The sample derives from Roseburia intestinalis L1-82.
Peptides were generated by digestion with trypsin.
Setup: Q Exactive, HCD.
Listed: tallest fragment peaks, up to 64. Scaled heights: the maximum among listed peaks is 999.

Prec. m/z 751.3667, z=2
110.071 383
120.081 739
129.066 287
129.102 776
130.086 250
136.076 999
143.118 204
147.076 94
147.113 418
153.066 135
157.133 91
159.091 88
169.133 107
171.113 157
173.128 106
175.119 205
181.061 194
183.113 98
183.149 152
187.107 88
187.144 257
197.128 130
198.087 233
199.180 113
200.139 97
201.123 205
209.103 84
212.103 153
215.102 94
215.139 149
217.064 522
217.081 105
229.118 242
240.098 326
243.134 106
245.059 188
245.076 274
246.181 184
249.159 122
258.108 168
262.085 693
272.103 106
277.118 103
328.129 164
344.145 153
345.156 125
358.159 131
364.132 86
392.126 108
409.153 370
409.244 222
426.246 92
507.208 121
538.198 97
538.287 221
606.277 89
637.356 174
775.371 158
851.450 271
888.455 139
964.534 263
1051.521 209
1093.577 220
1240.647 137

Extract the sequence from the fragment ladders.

With m/z 751.3667 and charge 2+, the precursor has a neutral mass of 1500.719 Da.

y-ion series, C-terminus onward, starting at 19.018 (water plus a proton):
y1 147.113: +128.095 = K
y2 246.181: +99.068 = V
y3 409.244: +163.063 = Y
y4 538.287: +129.043 = E
y5 637.356: +99.069 = V
y7 851.450: +214.094 = a gap consistent with D + V
y8 964.534: +113.084 = L/I
y9 1093.577: +129.043 = E
y10 1240.647: +147.070 = F
The whole peptide (MH+) lies 261.08 above the last y ion, matching a gap consistent with C(+57.02) + T, or M(+15.99) + N

The b series goes from the N-terminus, and its starting value is a proton (1.007):
b2 262.085: +261.078 = a gap consistent with C(+57.02) + T, or M(+15.99) + N
b3 409.153: +147.068 = F
b4 538.198: +129.045 = E

Partial sequence: [gap 261.078]FEL[gap 214.094]VEYVK. L stands for leucine or isoleucine, which have the same mass.

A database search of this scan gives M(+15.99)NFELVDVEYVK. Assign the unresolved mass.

- M(+15.99)N: calculated 261.078, observed 261.078
- VD: calculated 214.095, observed 214.094
The peptide's calculated mass is 1500.717 Da.

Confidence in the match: 99%
Annotation:
* 147.113 = y1
* 246.181 = y2
* 409.244 = y3
* 538.287 = y4
* 637.356 = y5
* 851.450 = y7
* 964.534 = y8
* 1093.577 = y9
* 1240.647 = y10
* 262.085 = b2
* 409.153 = b3
* 538.198 = b4
* 129.102 = y1-18
* 130.086 = y1-17
* 198.087 = b2-64
* 245.059 = b2-17
* 345.156 = b3-64
* 392.126 = b3-17
* 187.107 = VD-28 internal
* 201.123 = VE-28 internal
* 215.102 = VD internal
* 215.139 = EL-28 internal
* 229.118 = VE internal
* 243.134 = EL internal
* 277.118 = FE internal
* 344.145 = DVE internal
* 507.208 = DVEY internal
* 120.081 = imm F
* 136.076 = imm Y